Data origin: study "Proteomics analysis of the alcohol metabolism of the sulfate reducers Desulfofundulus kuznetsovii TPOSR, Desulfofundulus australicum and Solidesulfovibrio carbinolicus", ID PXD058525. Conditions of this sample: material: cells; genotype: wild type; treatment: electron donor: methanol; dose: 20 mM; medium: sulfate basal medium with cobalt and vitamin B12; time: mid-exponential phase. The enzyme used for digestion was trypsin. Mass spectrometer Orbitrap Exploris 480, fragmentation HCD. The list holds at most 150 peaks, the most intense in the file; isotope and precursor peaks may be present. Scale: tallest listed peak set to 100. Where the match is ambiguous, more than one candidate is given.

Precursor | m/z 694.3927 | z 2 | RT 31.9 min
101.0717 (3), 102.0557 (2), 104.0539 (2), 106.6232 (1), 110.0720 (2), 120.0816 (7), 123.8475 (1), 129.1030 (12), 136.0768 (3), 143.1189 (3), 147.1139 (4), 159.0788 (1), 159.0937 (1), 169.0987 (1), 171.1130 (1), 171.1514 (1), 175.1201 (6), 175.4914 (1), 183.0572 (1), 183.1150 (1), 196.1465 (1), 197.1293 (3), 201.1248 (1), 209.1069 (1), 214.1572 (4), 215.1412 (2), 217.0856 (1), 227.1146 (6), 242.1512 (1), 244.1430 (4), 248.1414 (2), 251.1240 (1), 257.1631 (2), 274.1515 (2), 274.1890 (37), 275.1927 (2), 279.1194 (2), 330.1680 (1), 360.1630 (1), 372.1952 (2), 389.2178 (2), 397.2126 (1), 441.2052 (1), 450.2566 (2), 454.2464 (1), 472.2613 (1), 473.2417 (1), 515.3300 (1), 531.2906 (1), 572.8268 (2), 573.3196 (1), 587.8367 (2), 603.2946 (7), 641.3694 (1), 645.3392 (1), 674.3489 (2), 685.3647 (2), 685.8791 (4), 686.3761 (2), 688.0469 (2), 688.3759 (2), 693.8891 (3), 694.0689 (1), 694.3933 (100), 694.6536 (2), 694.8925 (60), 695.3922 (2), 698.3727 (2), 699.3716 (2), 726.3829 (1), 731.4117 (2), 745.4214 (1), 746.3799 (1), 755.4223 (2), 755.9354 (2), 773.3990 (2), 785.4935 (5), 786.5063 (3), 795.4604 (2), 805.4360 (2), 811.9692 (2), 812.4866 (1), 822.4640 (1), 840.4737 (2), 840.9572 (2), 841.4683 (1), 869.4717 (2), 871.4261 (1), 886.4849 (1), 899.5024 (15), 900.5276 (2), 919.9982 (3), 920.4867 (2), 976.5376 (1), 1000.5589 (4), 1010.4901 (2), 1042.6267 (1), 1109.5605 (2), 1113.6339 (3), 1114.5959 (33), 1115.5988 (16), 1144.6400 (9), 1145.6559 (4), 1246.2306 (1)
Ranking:
- SRPFDAVLLDVR, secure
Theoretical neutral mass: 1386.7619 Da
Precursor error: +6.4 ppm
From protein: Two-component system response regulator (C3Y92_09030, A0A4P6HMY4)
Precursor neutral mass: 1386.771 Da
Order not shown by the fragments: S1-R2, P3-F4, A6-V7
Ion assignments:
* 120.0816 = imm F
* 143.1189 = internal-AV-CO
* 171.1130 = internal-AV
* 175.1201 = y1+
* 227.1146 = b2-NH3+
* 244.1430 = b2+
* 257.1631 = y2-NH3+
* 274.1890 = y2+
* 275.1927 = y2+ iso1
* 372.1952 = y3-NH3+
* 389.2178 = y3+
* 572.8268 = y10++
* 603.2946 = b5+
* 685.8791 = prec-NH3++
* 686.3761 = prec-NH3++ iso1
* 694.3933 = prec++
* 694.8925 = prec++ iso1
* 695.3922 = prec++ iso2
* 773.3990 = b7+
* 785.4935 = y7+
* 886.4849 = b8+
* 900.5276 = y8+
* 1114.5959 = b10+
* 1115.5988 = b10+ iso1
* 1144.6400 = y10+
Likely interfering peptide: QFLTPASIEAGVR (2+, m/z 694.88): y5+ 531.2906, y7+ 731.4117, y9+ 899.5024, y11+ 1113.6339